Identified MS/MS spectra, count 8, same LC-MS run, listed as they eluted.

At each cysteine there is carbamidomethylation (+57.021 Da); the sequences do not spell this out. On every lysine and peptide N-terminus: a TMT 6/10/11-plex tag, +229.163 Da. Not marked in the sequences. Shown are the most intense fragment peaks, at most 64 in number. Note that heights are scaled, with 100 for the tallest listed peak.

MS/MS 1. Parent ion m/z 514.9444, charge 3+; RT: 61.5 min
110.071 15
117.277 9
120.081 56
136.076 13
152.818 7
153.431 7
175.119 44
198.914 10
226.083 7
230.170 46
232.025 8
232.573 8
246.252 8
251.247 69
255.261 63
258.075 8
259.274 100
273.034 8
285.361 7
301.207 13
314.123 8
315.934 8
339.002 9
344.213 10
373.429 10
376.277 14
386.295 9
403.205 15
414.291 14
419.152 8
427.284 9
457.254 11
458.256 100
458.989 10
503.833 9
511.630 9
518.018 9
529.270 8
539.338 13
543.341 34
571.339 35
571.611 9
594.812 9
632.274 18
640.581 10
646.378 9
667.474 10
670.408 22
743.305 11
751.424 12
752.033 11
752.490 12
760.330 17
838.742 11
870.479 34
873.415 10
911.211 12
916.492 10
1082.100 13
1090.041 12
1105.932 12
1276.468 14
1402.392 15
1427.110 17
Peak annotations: 175.119 (y1) | 403.205 (y3) | 632.274 (y5) | 760.330 (y6) | 873.415 (y7) | 344.213 (b1) | 458.256 (b2) | 571.339 (b3) | 670.408 (b4) | 743.305 (y6-NH3) | 543.341 (a3) | 230.170 (whole tag)
Interpretation: NNIVIQNDNNR
Match probability: 99%

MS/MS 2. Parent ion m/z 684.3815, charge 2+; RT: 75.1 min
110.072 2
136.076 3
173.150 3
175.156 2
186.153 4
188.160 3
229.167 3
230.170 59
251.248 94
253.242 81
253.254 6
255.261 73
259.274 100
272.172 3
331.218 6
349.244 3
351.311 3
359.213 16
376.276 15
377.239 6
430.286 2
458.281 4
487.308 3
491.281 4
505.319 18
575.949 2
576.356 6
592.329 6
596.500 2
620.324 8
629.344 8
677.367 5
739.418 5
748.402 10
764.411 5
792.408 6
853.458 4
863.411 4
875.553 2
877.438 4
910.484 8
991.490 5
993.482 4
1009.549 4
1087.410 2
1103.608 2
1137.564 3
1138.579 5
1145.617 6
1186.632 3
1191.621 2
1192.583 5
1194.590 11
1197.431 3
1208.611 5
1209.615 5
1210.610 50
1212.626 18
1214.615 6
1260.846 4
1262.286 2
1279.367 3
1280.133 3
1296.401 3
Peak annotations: 376.276 (y1) | 505.319 (y2) | 576.356 (y3) | 739.418 (y4) | 853.458 (y5) | 910.484 (y6) | 1009.549 (y7) | 359.213 (b1) | 458.281 (b2) | 629.344 (b4) | 792.408 (b5) | 331.218 (a1) | 430.286 (a2) | 487.308 (a3) | 764.411 (a5) | 136.076 (imm Y) | 230.170 (whole tag)
Interpretation: EVGNYAEK
Match probability: 90%
Looks chimeric with: FNEAGDEK (2+, m/z 684.36): 491.281 (b2) | 620.324 (b3) | 677.367 (y4) | 748.402 (y5) | 863.411 (b6) | 991.490 (y7)

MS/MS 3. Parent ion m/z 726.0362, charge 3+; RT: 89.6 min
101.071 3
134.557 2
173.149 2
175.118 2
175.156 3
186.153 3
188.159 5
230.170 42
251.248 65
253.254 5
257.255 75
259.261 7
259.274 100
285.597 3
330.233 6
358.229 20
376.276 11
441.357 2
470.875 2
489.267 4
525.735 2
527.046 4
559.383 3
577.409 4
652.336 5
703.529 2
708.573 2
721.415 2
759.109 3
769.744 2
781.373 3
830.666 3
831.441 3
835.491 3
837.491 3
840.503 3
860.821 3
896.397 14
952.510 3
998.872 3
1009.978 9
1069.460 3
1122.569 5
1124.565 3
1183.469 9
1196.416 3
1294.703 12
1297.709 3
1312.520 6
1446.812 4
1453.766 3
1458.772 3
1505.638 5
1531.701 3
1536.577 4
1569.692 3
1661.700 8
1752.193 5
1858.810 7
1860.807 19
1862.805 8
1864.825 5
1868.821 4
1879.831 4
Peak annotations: 376.276 (y1) | 358.229 (b1) | 489.267 (b2) | 652.336 (b3) | 781.373 (b4) | 896.397 (b5) | 1183.469 (b8) | 1312.520 (b9) | 330.233 (a1) | 101.071 (imm Q) | 230.170 (whole tag)
Interpretation: QMYEDGDDEMKK
Match probability: 90%

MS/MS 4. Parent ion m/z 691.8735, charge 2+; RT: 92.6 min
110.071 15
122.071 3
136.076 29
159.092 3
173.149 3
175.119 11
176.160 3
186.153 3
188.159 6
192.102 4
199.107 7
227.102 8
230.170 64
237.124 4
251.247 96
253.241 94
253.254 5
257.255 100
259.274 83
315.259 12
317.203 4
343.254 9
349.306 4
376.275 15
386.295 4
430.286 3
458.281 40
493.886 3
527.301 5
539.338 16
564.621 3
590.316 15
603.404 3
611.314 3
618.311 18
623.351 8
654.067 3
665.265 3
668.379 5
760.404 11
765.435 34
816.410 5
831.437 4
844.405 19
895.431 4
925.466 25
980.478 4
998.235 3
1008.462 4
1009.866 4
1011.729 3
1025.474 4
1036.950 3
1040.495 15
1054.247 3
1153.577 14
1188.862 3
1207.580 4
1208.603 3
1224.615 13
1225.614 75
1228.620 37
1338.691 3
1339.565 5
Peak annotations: 376.275 (y1) | 539.338 (y2) | 668.379 (y3) | 765.435 (y4) | 925.466 (y5) | 1040.495 (y6) | 343.254 (b1) | 458.281 (b2) | 618.311 (b3) | 844.405 (b5) | 315.259 (a1) | 430.286 (a2) | 590.316 (a3) | 816.410 (a5) | 136.076 (imm Y) | 230.170 (whole tag)
Interpretation: LDCPEYK
Match probability: 99%

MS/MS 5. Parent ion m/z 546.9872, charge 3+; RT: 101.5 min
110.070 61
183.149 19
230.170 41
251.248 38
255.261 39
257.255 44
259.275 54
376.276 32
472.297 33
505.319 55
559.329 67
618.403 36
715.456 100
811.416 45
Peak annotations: 376.276 (y1) | 505.319 (y2) | 618.403 (y3) | 715.456 (y4) | 472.297 (b2) | 559.329 (b3) | 811.416 (b5) | 110.070 (imm H) | 230.170 (whole tag)
Interpretation: IESHDLPIEK
Match probability: 99%

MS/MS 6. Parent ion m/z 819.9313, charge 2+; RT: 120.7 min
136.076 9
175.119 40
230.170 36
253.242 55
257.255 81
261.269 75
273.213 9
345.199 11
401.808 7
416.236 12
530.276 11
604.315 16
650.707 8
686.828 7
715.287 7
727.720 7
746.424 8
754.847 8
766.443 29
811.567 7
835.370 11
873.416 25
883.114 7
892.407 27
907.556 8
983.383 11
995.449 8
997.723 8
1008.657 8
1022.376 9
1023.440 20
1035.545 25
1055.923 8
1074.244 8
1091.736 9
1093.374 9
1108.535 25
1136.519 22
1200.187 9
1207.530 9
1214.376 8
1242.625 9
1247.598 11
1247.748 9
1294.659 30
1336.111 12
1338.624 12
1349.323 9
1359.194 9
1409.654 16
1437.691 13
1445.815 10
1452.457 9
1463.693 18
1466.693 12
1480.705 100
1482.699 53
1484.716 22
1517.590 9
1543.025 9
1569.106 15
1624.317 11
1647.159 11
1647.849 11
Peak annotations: 175.119 (y1) | 766.443 (y6) | 1035.545 (y9) | 1294.659 (y12) | 345.199 (b1) | 416.236 (b2) | 604.315 (b4) | 873.416 (b7) | 136.076 (imm Y) | 230.170 (whole tag)
Interpretation: DATSPGDYTLTLR
Match probability: 90%
Looks chimeric with: AGGDCTTMLVLDR (2+, m/z 819.41): 530.276 (b4) | 746.424 (y6) | 892.407 (b7) | 1023.440 (b8)

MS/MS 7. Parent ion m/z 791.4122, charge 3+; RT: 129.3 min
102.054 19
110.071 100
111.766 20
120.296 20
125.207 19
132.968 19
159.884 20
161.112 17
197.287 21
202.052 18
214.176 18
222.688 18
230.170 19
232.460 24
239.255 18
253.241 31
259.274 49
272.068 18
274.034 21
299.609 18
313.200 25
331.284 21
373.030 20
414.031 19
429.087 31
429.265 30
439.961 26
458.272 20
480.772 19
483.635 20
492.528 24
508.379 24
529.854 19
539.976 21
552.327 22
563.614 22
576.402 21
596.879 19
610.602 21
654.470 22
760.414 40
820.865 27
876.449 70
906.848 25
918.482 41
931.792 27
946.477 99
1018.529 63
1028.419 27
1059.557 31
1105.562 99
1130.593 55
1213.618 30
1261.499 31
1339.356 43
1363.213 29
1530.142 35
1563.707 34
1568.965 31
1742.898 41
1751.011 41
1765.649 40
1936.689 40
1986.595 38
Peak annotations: 876.449 (y8) | 1018.529 (y10) | 1105.562 (y11) | 429.265 (b3) | 760.414 (b6) | 946.477 (b8) | 1059.557 (b9) | 1130.593 (b10) | 918.482 (a8) | 102.054 (imm E) | 110.071 (imm H) | 230.170 (whole tag)
Interpretation: GAAPYAGEIAHSAAPYAADIAR
Match probability: 90%

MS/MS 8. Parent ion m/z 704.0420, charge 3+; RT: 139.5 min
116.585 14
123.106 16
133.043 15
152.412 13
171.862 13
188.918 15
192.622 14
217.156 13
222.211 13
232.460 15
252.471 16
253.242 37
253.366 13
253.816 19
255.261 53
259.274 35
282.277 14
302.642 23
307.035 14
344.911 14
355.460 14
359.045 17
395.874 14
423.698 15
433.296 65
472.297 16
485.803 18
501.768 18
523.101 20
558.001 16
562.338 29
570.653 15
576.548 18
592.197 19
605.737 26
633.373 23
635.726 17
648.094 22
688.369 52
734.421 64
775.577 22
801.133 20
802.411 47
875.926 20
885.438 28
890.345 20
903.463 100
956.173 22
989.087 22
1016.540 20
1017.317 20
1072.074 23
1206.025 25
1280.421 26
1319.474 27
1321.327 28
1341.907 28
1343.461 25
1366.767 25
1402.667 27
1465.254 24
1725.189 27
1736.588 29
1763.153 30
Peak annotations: 433.296 (y2) | 562.338 (y3) | 633.373 (y4) | 734.421 (y5) | 472.297 (b2) | 688.369 (b4) | 802.411 (b5) | 903.463 (b6) | 1016.540 (b7) | 885.438 (b6-H2O) | 133.043 (imm C(cam))
Interpretation: ELTDNTLCSITAEGK
Match probability: 99%

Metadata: Taxonomy: Mytilus galloprovincialis. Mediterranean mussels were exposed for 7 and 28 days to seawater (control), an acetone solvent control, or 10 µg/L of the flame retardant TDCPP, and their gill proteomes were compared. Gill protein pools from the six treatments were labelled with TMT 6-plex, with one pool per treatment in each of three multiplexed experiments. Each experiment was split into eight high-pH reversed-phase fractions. Sample conditions: run type: fraction series; material: gills; mixed conditions: control, solvent control (acetone) and TDCPP 10 µg/L at 7 and 28 days; extract: high pH reversed-phase peptide fraction; fraction: fraction 3. The sample was digested using trypsin. These spectra were measured on LTQ Orbitrap Elite.